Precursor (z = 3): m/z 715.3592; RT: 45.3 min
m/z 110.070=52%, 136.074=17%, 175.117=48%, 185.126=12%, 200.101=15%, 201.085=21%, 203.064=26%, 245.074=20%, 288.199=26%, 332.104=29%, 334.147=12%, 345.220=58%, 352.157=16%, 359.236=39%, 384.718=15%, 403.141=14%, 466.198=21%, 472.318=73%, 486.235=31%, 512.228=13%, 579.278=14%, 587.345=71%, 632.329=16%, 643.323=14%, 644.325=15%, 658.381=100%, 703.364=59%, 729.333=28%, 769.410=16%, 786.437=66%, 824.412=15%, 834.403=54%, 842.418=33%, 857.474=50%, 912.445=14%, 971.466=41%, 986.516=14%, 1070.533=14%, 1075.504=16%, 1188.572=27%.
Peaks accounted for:
- 658.381: y6
- 472.318: y4
- 587.345: y5
- 786.437: y7
- 857.474: y8
- 175.117: y1
- 971.466: y18-17^2
- 359.236: y3
- 842.418: b8
- 332.104: int SDE
- 729.333: b7
- 1188.572: y11
- 288.199: y2
- 203.064: int SD
- 201.085: int EA
- 245.074: int DE
- 769.410: y7-17
- 384.718: y7-18^2
- 200.101: int AQ
- 824.412: b8-18
- 403.141: int SDEA
- 986.516: y9
- 512.228: b5-17
- 185.126: b2
Hits:
#1 IAQSEAELISDEAQADLALR with an M+1 precursor (90%)
Molecular formula: C90H151N25O35; Source protein: Unconventional myosin-VI (MYO6, Q9UM54); Position in protein: 1016-1035; Protein's organism: Homo sapiens; Precursor neutral mass: 2143.056 Da (M+1 peak)

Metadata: The specimen is from Homo sapiens. The peptides come from proteins digested with trypsin. The experiment used HCD for fragmentation.